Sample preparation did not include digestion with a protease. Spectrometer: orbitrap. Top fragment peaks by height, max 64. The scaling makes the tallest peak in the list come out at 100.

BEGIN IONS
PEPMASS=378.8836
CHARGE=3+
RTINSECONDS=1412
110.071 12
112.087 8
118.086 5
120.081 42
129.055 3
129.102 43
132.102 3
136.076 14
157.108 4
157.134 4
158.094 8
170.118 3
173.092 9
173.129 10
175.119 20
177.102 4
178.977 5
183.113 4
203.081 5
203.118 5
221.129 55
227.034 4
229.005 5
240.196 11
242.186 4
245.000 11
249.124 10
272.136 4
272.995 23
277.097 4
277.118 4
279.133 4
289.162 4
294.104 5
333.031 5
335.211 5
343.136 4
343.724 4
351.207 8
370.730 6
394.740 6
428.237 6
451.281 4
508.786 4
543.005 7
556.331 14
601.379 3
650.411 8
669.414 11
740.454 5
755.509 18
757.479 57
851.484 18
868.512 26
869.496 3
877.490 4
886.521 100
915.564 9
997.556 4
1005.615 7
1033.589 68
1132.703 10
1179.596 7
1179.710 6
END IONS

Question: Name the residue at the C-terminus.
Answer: Arginine (R)

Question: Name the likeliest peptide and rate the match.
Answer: TFEALKRNR 99%

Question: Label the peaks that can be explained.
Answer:
886.521 → y7+
1033.589 → y8+
757.479 → y6+
221.129 → a2+
120.081 → imm(F)
868.512 → y7-H2O+
175.119 → y1+
556.331 → y4-NH3+
669.414 → y5-NH3+
249.124 → b2+
112.087 → imm(R-NH3)
158.094 → y1-NH3+
428.237 → y3-NH3+
370.730 → y6-NH3++
740.454 → y6-NH3+
335.211 → y5-NH3++
343.724 → y5++
277.118 → internal FE
289.162 → y2+
272.136 → y2-NH3+
508.786 → y8-NH3++
242.186 → internal LK
157.108 → y1-H2O+
869.496 → y7-NH3+

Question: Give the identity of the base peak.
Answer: The ion observed at m/z 886.521 is y7+. It represents the last 7 residues (EALKRNR), charge 1+.

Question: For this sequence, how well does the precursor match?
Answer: The calculated value is m/z 378.8841, and the resulting error is -1.4 ppm.